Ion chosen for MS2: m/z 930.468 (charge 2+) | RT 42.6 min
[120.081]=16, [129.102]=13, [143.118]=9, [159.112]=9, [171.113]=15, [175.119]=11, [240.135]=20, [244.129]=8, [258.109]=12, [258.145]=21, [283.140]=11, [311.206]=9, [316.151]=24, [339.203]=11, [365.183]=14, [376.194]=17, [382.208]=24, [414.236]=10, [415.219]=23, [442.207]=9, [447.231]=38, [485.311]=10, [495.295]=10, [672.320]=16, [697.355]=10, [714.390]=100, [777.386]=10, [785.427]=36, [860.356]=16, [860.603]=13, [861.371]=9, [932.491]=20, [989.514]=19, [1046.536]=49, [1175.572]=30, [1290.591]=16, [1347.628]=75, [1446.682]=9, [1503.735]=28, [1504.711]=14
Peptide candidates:
#1 GLSVGVGDEGGFAPAVASNR	0.99
Mods: none
Monoisotopic mass: 1858.9173 Da
Share of listed intensity explained: 66%
Precursor neutral mass: 1858.921 Da
Interpreted peaks:
[120.081]=16 "Imm-F", [129.102]=13 "?", [143.118]=9 "a(2)+", [159.112]=9 "?", [171.113]=15 "b(2)+", [175.119]=11 "y(1)+", [240.135]=20 "b(3)-H2O+", [244.129]=8 "internal SVG", [258.109]=12 "?", [258.145]=21 "b(3)+", [283.140]=11 "?", [311.206]=9 "?", [316.151]=24 "?", [339.203]=11 "b(4)-H2O+", [365.183]=14 "?", [376.194]=17 "y(3)+", [382.208]=24 "?", [414.236]=10 "b(5)+", [415.219]=23 "?", [442.207]=9 "?", [447.231]=38 "y(4)+", [485.311]=10 "?", [495.295]=10 "b(6)-H2O+", [672.320]=16 "?", [697.355]=10 "y(7)-NH3+", [714.390]=100 "y(7)+", [777.386]=10 "?", [785.427]=36 "y(8)+", [860.356]=16 "?", [860.603]=13 "?", [861.371]=9 "?", [932.491]=20 "y(9)+", [989.514]=19 "y(10)+", [1046.536]=49 "y(11)+", [1175.572]=30 "y(12)+", [1290.591]=16 "?", [1347.628]=75 "y(14)+", [1446.682]=9 "y(15)+", [1503.735]=28 "?", [1504.711]=14 "?"

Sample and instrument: Protein cleavage by trypsin. Fragmentation by HCD; spectra measured on Q Exactive.